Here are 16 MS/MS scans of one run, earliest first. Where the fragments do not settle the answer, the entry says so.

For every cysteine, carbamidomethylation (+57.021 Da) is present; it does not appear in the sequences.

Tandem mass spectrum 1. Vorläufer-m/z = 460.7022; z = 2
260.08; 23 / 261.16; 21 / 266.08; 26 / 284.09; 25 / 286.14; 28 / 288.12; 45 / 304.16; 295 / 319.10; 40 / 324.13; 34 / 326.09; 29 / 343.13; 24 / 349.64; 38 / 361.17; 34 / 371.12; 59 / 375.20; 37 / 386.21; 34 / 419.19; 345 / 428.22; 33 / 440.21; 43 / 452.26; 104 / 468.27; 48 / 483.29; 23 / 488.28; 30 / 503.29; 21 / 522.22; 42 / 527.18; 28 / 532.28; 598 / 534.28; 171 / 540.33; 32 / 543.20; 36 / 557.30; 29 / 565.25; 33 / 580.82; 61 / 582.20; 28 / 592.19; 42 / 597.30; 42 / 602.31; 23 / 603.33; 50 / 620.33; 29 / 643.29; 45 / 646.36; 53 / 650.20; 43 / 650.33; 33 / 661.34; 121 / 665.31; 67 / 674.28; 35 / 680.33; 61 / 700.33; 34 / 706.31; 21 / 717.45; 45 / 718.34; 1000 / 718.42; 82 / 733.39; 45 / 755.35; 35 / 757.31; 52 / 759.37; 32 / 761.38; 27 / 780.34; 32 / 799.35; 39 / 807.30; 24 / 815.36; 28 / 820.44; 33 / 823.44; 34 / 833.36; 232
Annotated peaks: b3 at 260.08, y2 at 304.16, b4-H2O at 371.12, y3 at 419.19, y4 at 532.28, y6-H2O at 700.33, y6 at 718.34, y7-H2O at 815.36, y7 at 833.36
Likeliest peptide: SDGEIDER [secure, 99%]
Mods: none
Bond coverage: 6 of 7
Measured neutral mass: 919.390 Da
Residues whose order the peaks leave open: E7-R8

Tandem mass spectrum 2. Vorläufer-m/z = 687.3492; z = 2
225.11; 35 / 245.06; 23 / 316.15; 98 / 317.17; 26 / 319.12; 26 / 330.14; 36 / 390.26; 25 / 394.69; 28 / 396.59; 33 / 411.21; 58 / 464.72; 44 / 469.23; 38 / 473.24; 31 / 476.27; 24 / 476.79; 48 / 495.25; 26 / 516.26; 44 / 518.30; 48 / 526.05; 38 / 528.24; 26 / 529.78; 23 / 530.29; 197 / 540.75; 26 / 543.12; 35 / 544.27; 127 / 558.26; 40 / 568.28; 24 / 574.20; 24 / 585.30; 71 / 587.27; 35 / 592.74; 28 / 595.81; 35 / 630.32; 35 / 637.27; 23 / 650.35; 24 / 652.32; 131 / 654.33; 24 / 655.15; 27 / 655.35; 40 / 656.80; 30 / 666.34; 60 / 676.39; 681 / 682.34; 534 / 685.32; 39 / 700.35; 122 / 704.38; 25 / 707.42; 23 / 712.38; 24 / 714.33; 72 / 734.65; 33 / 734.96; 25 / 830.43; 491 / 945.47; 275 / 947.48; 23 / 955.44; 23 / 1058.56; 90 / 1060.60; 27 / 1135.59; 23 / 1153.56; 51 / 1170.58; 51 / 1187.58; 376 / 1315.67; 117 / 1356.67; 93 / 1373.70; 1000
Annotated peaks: b3 at 316.15, y9-NH3++ at 464.72, y9++ at 473.24, y5 at 518.30, y10++ at 529.78, b5 at 544.27, y11-H2O++ at 585.30, y8 at 830.43, y9 at 945.47, y10 at 1058.56, y11-NH3 at 1170.58, y11 at 1187.58, precursor at 1373.70
Likeliest peptide: SVELDPTNEGGKK [probable, 90%]
Mods: none
Bond coverage: 5 of 12
Measured neutral mass: 1372.684 Da
Residues whose order the peaks leave open: S1-V2, P6-N8, E9-K13

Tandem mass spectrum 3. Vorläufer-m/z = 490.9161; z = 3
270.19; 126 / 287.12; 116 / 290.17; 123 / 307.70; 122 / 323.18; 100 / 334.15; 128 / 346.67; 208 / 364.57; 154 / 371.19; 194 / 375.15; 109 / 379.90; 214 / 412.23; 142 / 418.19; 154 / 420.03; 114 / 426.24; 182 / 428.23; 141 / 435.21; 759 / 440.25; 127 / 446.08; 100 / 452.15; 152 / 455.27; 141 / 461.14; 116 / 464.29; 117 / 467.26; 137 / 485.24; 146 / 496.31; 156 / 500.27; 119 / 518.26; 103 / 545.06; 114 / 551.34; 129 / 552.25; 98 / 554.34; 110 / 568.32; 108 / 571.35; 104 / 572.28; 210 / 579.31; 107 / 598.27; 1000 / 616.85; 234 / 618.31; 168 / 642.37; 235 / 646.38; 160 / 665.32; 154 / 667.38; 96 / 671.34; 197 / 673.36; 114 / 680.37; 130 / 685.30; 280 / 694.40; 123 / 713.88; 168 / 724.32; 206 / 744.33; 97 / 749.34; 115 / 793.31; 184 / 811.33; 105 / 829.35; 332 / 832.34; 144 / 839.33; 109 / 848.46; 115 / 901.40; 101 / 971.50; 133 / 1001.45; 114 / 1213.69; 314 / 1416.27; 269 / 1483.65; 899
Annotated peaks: y5-H2O++ at 334.15, b9-H2O++ at 428.23, y3 at 435.21, precursor-NH3+++ at 485.24, b5 at 571.35, y4 at 598.27, b6 at 642.37, y5 at 685.30, y6-H2O at 724.32, y7-H2O at 811.33, y7 at 829.35, y9 at 1001.45
Likeliest peptide: IKIDTASGSYMER [secure, 99%]
Mods: none
Bond coverage: 6 of 12
Measured neutral mass: 1469.726 Da
Residues whose order the peaks leave open: I1-D4, S7-G8, M11-R13

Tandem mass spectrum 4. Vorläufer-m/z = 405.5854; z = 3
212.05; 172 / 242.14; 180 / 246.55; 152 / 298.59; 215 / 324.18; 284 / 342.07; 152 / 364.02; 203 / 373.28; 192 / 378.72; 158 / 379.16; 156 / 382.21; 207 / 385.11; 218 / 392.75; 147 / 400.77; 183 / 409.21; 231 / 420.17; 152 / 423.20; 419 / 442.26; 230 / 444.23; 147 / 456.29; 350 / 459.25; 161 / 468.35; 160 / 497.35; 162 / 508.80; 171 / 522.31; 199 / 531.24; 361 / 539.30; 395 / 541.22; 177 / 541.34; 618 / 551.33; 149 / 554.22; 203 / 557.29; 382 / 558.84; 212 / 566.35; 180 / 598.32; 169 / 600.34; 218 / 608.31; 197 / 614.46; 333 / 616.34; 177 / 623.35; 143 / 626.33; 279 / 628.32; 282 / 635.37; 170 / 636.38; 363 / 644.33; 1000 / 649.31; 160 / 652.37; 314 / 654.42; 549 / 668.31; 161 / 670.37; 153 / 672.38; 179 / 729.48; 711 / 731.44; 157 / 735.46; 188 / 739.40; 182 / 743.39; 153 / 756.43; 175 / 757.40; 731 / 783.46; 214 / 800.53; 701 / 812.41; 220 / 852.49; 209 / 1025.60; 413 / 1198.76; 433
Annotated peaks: y3 at 373.28, y7++ at 400.77, y8-H2O++ at 456.29, y9++ at 508.80, y5 at 614.46, y6 at 729.48, y7 at 800.53
Likeliest peptide: VVSEADKILIK [secure, 98%]
Mods: none
Bond coverage: 5 of 10
Measured neutral mass: 1213.734 Da
Residues whose order the peaks leave open: S3-E4, K7-I8, L9-K11

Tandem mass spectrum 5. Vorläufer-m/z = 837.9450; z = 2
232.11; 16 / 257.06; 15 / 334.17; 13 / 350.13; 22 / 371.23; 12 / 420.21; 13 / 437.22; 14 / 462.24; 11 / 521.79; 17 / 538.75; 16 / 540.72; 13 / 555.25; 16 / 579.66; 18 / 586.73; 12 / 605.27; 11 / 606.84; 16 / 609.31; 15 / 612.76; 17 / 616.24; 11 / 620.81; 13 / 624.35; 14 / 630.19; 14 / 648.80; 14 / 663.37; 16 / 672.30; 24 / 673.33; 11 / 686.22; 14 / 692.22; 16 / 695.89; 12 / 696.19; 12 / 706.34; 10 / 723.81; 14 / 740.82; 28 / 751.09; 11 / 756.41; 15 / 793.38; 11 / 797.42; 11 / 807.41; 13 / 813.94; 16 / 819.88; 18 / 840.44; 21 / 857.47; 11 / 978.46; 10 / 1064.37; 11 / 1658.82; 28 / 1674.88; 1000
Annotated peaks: b3 at 350.13, y12++ at 606.84, y13++ at 663.37, b6 at 706.34, y15++ at 756.41, b9 at 978.46, precursor at 1674.88
Likeliest peptide: YGEIKDNASPALAGIR [probable, 90%]
Mods: none
Bond coverage: 5 of 15
Measured neutral mass: 1673.875 Da
Residues whose order the peaks leave open: G2-E3, K5-D6, N7-S9, P10-R16

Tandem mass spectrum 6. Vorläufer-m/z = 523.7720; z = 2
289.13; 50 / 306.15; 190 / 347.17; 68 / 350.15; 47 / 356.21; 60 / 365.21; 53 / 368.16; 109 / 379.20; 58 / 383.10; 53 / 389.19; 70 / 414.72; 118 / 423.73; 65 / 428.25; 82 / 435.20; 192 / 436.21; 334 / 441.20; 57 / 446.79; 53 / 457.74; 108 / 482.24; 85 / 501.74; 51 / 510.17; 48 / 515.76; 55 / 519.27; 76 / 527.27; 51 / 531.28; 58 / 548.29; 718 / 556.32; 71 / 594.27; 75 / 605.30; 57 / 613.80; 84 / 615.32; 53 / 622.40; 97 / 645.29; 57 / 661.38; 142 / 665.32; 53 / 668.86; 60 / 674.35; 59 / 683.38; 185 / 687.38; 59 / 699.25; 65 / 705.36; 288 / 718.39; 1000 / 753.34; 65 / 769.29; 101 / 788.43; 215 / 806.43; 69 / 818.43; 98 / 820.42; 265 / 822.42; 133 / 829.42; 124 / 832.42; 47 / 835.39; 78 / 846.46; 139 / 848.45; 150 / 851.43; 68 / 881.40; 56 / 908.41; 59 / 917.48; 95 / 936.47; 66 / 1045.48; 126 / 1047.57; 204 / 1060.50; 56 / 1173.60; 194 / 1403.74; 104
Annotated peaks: y2-NH3 at 289.13, b4-H2O at 368.16, y7-H2O++ at 414.72, y7++ at 423.73, y3 at 435.20, y4 at 548.29, y5 at 661.38, y6 at 718.39, y7-NH3 at 829.42, y7 at 846.46, y8 at 917.48
Likeliest peptide: EAQGLLEMR [secure, 99%]
Mods: none
Bond coverage: 6 of 8
Measured neutral mass: 1045.529 Da
Residues whose order the peaks leave open: E7-R9

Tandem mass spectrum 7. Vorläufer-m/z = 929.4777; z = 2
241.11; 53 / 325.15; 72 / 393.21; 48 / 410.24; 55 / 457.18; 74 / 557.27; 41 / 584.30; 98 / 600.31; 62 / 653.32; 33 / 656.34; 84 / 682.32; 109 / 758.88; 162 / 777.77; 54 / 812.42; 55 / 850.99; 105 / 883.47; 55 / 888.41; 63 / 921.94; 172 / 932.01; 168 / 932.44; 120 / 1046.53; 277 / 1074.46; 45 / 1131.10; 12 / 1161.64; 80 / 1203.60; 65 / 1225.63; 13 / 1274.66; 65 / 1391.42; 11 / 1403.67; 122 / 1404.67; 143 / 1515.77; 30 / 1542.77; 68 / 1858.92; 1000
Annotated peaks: b3-NH3 at 325.15, y5 at 557.27, b5 at 584.30, y6 at 656.34, y13++ at 758.88, b7 at 812.42, y8 at 883.47, y9 at 1046.53, y11 at 1274.66, y12 at 1403.67, y12 isotope at 1404.67
Likeliest peptide: LNNIEDIYINVHGDTK [probable, 90%]
Mods: none
Bond coverage: 7 of 15
Measured neutral mass: 1856.941 Da
Residues whose order the peaks leave open: L1-N3, D6-I7, I9-N10, H12-K16

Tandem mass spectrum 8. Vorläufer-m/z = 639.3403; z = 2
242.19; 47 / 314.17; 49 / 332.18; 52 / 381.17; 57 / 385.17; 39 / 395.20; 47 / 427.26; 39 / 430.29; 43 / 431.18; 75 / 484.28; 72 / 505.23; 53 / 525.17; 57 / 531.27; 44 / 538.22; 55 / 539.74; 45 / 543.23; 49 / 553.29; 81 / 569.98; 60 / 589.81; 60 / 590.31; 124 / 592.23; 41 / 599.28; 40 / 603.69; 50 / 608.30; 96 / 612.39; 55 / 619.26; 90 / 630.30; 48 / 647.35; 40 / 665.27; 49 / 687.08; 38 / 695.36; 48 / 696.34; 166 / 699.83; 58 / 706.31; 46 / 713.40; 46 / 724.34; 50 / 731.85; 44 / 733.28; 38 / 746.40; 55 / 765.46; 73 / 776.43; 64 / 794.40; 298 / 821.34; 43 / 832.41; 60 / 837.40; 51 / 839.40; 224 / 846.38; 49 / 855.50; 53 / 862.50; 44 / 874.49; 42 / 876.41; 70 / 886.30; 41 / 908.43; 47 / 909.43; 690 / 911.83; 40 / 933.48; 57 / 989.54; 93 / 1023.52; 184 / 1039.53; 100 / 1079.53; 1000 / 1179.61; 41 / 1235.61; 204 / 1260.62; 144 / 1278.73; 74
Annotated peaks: internal-DVSE at 431.18, b5 at 484.28, y10-H2O++ at 531.27, y11++ at 589.81, y5 at 608.30, y7 at 794.40, y8 at 909.43, y10 at 1079.53
Likeliest peptide: VVGIDVSEFQGK [probable, 90%]
Mods: none
Bond coverage: 5 of 11
Measured neutral mass: 1276.666 Da
Residues whose order the peaks leave open: G3-I4, V6-S7, E8-K12

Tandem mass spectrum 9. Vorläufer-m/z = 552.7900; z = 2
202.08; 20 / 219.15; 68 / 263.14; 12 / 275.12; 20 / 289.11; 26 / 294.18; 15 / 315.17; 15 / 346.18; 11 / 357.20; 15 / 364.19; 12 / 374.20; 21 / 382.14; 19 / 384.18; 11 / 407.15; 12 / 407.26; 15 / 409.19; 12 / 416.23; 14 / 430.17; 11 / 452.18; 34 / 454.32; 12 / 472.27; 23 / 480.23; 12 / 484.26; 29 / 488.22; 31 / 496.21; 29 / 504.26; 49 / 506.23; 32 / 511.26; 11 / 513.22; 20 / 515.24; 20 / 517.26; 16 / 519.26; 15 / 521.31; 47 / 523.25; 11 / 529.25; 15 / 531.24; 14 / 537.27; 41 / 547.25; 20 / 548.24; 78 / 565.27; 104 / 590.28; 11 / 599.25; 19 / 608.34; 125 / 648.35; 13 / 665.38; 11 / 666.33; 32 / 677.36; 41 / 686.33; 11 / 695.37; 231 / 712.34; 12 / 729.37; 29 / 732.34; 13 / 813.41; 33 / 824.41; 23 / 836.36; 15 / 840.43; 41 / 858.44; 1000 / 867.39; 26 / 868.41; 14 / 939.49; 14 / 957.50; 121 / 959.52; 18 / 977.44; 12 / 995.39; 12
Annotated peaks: internal-SN at 202.08, a2 at 219.15, y2 at 294.18, internal-SNL at 315.17, y3 at 407.26, internal-YSSN at 452.18, y4 at 521.31, y5 at 608.34, y6-H2O at 677.36, y6 at 695.37, y7-H2O at 840.43, y7 at 858.44, y8-H2O at 939.49, y8 at 957.50
Likeliest peptide: FVYSSNLFK [secure, 99%]
Mods: none
Bond coverage: 7 of 8
Measured neutral mass: 1103.565 Da
Residues whose order the peaks leave open: F8-K9

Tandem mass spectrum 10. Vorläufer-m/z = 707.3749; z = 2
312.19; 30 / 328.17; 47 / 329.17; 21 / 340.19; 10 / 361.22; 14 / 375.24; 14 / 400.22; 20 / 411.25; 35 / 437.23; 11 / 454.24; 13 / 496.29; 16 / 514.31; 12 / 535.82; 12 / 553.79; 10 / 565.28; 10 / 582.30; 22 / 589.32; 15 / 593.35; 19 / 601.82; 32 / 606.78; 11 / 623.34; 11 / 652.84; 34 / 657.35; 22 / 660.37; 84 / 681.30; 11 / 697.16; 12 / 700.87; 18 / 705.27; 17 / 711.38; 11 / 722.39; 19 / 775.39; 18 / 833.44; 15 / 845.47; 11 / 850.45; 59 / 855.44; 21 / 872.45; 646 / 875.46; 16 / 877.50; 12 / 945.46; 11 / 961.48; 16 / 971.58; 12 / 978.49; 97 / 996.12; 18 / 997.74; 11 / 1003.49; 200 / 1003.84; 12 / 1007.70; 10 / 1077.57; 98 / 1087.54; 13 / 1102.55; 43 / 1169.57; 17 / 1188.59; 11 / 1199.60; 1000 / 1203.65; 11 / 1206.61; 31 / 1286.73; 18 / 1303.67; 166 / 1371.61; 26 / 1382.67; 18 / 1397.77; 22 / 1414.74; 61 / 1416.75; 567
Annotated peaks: b3 at 312.19, internal-PVM at 328.17, y3 at 361.22, y5 at 589.32, y6 at 660.37, y7 at 775.39, y8 at 872.45, y9 at 1003.49, y10 at 1102.55, y11 at 1199.60
Likeliest peptide: TLPVMPDAVESVR [secure, 99%]
Mods: none
Bond coverage: 8 of 12
Measured neutral mass: 1412.735 Da
Residues whose order the peaks leave open: T1-L2, V9-E10, S11-R13

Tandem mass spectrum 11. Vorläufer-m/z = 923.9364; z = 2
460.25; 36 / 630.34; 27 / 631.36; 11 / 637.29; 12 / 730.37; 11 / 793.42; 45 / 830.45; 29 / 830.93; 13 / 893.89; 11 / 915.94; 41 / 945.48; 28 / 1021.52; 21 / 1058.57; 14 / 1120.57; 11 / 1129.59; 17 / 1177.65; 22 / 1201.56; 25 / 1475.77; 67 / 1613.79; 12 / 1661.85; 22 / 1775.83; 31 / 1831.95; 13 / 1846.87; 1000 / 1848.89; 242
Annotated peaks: y10 at 1201.56, y14 at 1775.83, precursor at 1846.87
Likeliest peptide: ALQWFDKVDESYMSK [uncertain, 60%]
Measured neutral mass: 1845.858 Da

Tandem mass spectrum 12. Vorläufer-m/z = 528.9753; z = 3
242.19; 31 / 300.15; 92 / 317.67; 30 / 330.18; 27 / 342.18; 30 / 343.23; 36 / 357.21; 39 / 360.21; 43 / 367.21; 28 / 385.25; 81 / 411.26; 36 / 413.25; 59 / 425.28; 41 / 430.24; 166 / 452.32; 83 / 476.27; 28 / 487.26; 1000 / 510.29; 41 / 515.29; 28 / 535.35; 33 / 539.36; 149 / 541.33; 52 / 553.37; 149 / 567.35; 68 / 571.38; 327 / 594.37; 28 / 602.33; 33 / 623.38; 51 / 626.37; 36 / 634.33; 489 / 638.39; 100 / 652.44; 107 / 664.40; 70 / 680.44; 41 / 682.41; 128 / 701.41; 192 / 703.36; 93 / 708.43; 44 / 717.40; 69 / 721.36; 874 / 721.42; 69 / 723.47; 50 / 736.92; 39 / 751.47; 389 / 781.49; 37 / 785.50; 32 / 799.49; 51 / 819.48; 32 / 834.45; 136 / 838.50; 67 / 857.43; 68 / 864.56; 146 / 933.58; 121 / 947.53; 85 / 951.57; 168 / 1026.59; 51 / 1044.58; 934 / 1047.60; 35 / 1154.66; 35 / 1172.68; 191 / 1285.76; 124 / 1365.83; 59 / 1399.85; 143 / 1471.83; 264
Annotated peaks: b3 at 300.15, y6++ at 317.67, y3-NH3 at 342.18, internal-DLK at 357.21, internal-PLIS at 411.26, y4 at 430.24, internal-LKPL at 452.32, y5 at 487.26, b5 at 541.33, y6 at 634.33, b6 at 638.39, y7-H2O at 703.36, y7 at 721.36, a7 at 723.47, b7 at 751.47, y8 at 834.45, b8 at 864.56, b9-H2O at 933.58, y9 at 947.53, y10 at 1044.58, y11-H2O at 1154.66, y11 at 1172.68, y12 at 1285.76, y14 at 1471.83
Likeliest peptide: LADLKPLISFGASPR [secure, 99%]
Mods: none
Bond coverage: 10 of 14
Measured neutral mass: 1583.904 Da
Residues whose order the peaks leave open: A2-D3, A12-R15

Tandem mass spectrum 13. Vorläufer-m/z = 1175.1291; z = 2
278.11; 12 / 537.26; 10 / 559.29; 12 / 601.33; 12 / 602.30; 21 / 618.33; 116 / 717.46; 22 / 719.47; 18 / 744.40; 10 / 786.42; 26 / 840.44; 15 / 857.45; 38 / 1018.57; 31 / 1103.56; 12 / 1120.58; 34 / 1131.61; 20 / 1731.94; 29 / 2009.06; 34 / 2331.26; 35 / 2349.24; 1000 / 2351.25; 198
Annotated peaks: b5 at 618.33, y7 at 717.46, b7 at 786.42, b8-NH3 at 840.44, b8 at 857.45, y11 at 1131.61, y17 at 1731.94, y19 at 2009.06
Likeliest peptide: LNINYPAAYVVNGQDGTISVIK [probable, 90%]
Mods: none
Bond coverage: 6 of 21
Measured neutral mass: 2348.244 Da
Residues whose order the peaks leave open: L1-I3, N4-Y5, P6-A7, Y9-V11, N12-D15, G16-K22

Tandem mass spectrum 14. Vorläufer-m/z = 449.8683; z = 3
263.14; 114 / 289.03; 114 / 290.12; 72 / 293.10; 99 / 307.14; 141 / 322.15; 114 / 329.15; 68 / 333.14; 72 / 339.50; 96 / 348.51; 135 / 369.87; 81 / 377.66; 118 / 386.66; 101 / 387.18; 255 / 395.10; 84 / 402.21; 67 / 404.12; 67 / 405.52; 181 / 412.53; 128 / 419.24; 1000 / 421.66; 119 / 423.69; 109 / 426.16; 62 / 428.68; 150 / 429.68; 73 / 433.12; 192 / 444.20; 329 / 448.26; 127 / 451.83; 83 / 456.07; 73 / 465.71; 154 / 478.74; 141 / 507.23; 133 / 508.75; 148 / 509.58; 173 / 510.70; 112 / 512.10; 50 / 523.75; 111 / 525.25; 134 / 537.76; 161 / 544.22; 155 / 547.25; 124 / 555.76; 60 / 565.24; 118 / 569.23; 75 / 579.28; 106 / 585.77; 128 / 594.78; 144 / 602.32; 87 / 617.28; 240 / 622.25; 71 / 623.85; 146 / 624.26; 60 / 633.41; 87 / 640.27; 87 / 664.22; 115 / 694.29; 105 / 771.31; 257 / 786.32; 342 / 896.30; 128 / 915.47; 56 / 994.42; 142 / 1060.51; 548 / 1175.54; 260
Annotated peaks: y8+++ at 329.15, precursor-NH3+++ at 444.20, y10++ at 617.28
Likeliest peptide: NTFTDFIDCSK [uncertain, 60%]
Measured neutral mass: 1346.583 Da

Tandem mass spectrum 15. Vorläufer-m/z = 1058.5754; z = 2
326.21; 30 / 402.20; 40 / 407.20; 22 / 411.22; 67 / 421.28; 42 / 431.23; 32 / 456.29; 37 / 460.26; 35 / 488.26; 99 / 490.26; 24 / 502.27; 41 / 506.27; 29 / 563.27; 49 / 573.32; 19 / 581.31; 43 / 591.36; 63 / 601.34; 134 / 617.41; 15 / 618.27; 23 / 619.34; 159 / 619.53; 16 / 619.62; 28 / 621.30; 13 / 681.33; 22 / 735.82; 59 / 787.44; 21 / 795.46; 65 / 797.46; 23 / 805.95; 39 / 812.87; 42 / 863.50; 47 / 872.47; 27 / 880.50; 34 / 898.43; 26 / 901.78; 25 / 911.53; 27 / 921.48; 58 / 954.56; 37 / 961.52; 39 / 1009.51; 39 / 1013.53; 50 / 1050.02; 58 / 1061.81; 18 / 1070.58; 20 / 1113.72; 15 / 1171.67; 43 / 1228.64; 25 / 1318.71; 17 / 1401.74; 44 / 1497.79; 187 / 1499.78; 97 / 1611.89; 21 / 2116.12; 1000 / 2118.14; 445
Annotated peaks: b4 at 407.20, y3 at 411.22, b5-H2O at 488.26, b5 at 506.27, b6-H2O at 601.34, b6 at 619.34, y7 at 795.46, y15++ at 805.95, y11 at 1228.64, y14 at 1497.79, precursor at 2116.12
Likeliest peptide: YVGSVLPTANYGVTLGLTYK [probable, 90%]
Mods: none
Bond coverage: 6 of 19
Measured neutral mass: 2115.136 Da
Residues whose order the peaks leave open: Y1-S4, P7-A9, N10-V13, T14-L17, T18-K20

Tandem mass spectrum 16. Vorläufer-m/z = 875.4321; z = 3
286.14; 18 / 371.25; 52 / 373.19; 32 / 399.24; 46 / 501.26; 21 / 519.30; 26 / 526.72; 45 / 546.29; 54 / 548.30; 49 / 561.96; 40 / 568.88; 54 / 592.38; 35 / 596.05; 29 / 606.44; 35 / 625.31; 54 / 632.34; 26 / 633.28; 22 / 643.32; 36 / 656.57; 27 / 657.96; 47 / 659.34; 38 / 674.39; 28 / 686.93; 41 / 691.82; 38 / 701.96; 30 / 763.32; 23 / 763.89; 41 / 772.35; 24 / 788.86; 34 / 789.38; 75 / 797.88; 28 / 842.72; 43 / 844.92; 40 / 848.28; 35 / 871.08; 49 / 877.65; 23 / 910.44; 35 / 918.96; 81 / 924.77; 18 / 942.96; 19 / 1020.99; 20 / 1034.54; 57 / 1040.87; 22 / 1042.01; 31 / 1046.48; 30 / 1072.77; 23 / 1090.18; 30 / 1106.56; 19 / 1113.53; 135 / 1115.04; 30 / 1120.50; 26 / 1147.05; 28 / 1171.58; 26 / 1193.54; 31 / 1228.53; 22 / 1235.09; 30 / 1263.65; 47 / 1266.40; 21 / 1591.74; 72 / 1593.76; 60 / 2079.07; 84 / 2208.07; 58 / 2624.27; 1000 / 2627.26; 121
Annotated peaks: b3 at 286.14, b5 at 546.29, y6 at 674.39, b7-NH3 at 772.35, b7 at 789.38, b14++ at 844.92, y18++ at 1113.53, b13 at 1591.74, y18-H2O at 2208.07, precursor at 2624.27
Likeliest peptide: VGELFNEFYQNHLPFDLTNAQK [probable, 90%]
Mods: none
Bond coverage: 7 of 21
Measured neutral mass: 2623.274 Da
Residues whose order the peaks leave open: V1-E3, N6-E7, F8-L13, F15-D16, L17-K22

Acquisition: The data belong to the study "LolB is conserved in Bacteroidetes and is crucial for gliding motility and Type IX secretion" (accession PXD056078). The sample is from Flavobacterium johnsoniae. The digesting enzyme was trypsin. Instrument: timsTOF Pro.